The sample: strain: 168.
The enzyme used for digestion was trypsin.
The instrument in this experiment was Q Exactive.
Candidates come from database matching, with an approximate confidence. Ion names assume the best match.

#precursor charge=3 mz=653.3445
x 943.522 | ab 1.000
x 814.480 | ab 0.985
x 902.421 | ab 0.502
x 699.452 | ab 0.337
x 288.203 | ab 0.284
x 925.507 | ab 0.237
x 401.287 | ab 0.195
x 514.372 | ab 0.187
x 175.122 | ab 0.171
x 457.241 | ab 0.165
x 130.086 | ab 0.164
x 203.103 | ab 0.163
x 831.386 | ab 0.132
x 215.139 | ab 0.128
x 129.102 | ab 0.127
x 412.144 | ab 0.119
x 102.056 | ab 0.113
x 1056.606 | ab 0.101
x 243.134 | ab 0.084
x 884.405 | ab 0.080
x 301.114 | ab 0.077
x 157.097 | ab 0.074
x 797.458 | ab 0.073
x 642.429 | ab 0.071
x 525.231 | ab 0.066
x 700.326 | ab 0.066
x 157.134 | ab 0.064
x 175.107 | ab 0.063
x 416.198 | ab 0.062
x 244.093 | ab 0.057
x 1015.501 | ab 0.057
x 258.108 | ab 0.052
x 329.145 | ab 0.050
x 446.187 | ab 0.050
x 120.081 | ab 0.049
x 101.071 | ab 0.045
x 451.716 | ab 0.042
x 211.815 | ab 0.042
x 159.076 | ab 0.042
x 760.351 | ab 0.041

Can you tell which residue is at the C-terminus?
Arginine, written R.

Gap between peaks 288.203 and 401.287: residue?
For a gap of 113.084, the match is leucine or isoleucine (L/I), with residue mass 113.084.

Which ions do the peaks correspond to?
101.07,Q immonium
102.06,E immonium
175.11,a2
175.12,y1
203.10,b2
215.14,internal-IE-CO
243.13,internal-IE
244.09,internal-DQ
258.11,internal-GEA
288.20,y2
301.11,internal-N[Deamidated]GQ
329.15,internal-GEAA
401.29,y3
416.20,b8(2+)
446.19,b4
451.72,b9(2+)
514.37,y4
642.43,y5
699.45,y6
760.35,b7
797.46,y7-NH3
814.48,y7
831.39,b8
884.41,b9-H2O
902.42,b9
925.51,y8-H2O
943.52,y8
1015.50,b10
1056.61,y9

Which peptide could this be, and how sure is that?
TTDQKGEAAIEN[Deamidated]GQLILR
ID confidence: confident

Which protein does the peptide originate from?
Putative dipeptidase YtjP (ytjP, O34944), residues 244 to 261.

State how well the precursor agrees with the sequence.
The calculated m/z is 653.3445, so the error is 0.0 ppm.

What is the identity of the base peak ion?
It is y8 at m/z 943.522: the last 8 residues (ENGQLILR), charge 1+.

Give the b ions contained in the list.
b2, b4, b7, b8, b9 and b10.